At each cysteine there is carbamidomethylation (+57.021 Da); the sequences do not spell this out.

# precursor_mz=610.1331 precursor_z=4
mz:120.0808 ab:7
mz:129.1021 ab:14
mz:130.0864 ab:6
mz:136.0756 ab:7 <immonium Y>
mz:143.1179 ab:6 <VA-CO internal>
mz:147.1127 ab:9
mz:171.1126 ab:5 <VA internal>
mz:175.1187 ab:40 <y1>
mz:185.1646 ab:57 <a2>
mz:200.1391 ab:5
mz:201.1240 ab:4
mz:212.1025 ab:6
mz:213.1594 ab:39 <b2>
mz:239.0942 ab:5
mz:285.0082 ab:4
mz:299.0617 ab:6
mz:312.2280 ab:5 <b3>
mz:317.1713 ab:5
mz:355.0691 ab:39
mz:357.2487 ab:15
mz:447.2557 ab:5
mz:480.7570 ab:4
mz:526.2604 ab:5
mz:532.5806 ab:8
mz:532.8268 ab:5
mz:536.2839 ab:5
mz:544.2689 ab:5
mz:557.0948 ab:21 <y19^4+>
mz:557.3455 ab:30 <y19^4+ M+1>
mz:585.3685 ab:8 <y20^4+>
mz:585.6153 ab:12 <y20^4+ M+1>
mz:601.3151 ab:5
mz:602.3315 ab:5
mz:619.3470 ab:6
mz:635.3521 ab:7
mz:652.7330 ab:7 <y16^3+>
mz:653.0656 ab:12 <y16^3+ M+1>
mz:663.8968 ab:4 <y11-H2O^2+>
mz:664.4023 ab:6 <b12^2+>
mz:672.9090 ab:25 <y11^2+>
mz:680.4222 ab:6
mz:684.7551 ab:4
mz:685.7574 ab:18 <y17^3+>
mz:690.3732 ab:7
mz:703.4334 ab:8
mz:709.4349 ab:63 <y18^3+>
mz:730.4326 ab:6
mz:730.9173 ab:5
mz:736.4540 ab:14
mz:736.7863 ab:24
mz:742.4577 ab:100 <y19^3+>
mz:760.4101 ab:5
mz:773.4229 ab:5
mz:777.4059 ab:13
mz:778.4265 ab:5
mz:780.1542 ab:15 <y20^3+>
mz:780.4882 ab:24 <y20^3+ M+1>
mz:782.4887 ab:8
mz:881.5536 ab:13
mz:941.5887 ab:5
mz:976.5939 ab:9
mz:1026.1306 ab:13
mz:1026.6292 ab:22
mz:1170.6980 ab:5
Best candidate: VLVAVKRVIDYAVKIRVKPDR, 90%
Modifications: none
Mass error: -1.0 ppm
Share of listed intensity explained: 58%
Bonds covered: 8 of 20
From protein: Electron transfer flavoprotein subunit beta (ETFB, P38117)
Species: Homo sapiens
Neutral mass: 2436.503 Da

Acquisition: This one is from Homo sapiens. Digestion of the proteins employed trypsin. The experiment used HCD for fragmentation.